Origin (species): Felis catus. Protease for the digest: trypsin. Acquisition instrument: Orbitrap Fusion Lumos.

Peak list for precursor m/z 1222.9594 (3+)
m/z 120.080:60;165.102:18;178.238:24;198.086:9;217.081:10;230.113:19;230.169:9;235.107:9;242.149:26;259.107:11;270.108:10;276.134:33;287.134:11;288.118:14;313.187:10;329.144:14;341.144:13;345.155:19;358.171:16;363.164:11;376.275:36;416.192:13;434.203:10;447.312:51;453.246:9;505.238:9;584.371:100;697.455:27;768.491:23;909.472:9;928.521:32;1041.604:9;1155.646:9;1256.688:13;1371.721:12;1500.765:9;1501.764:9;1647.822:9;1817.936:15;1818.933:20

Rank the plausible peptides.
FQSAAIGALQEASEAYLVGLFEDTNLC[+57.0215]AIHAK[+229.1629] (0.99)

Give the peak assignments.
* 584.371 = y(3)
* 120.080 = imm F
* 447.312 = y(2)
* 376.275 = y(1)
* 276.134 = b(2)
* 928.521 = y(6)
* 697.455 = y(4)
* 242.149 = int(LQ)
* 768.491 = y(5)
* 1818.933 = y(14) 13C
* 230.113 = int(SAA)
* 345.155 = b(3)-H2O
* 358.171 = int(QSAA)
* 1817.936 = y(14)
* 329.144 = int(QEA)
* 288.118 = int(EAS)
* 416.192 = b(4)-H2O
* 1256.688 = y(9)
* 1371.721 = y(10)
* 363.164 = b(3)
* 287.134 = int(QSA)
* 259.107 = b(2)-NH3
* 217.081 = int(SE)
* 313.187 = int(ALQ)
* 270.108 = int(EAS-H2O)
* 434.203 = b(4)
* 1501.764 = y(11) 13C
* 230.169 = whole tag
* 1500.765 = y(11)
* 1155.646 = y(8)
* 1647.822 = y(12)
* 1041.604 = y(7)
* 909.472 = y(14)++
* 505.238 = b(5)
* 235.107 = int(AY)

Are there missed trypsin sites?
None.